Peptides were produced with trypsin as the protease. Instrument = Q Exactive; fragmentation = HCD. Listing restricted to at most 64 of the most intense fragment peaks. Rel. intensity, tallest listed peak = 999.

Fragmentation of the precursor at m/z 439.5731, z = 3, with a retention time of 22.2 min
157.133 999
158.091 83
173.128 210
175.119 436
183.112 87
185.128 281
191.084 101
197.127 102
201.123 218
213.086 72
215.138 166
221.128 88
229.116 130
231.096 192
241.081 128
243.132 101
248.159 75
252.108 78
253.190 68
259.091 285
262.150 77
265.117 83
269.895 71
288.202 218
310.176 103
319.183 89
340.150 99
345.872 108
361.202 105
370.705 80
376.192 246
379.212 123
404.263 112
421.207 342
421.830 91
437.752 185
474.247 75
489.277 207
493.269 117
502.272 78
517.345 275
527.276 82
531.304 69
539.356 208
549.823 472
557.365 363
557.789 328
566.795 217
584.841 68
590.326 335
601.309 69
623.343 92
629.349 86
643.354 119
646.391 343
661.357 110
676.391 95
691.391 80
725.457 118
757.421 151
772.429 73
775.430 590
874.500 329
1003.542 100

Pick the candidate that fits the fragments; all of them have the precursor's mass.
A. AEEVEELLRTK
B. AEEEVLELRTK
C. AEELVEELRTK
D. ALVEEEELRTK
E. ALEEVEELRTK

E
Matching the b and y ions to the spectrum gives 4 for A, 5 for B, 8 for C, 8 for D and 12 for E.

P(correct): 0.99
Matched peaks: a2+ 157.13 | b2+ 185.13 | y2+ 248.16 | y6-H2O++ 379.21 | y3+ 404.26 | y7++ 437.75 | y8-H2O++ 493.27 | y8++ 502.27 | y4+ 517.35 | y9-H2O++ 557.79 | y9++ 566.80 | y10++ 623.34 | y5+ 646.39 | y6-H2O+ 757.42 | y6+ 775.43 | y7+ 874.50 | y8+ 1003.54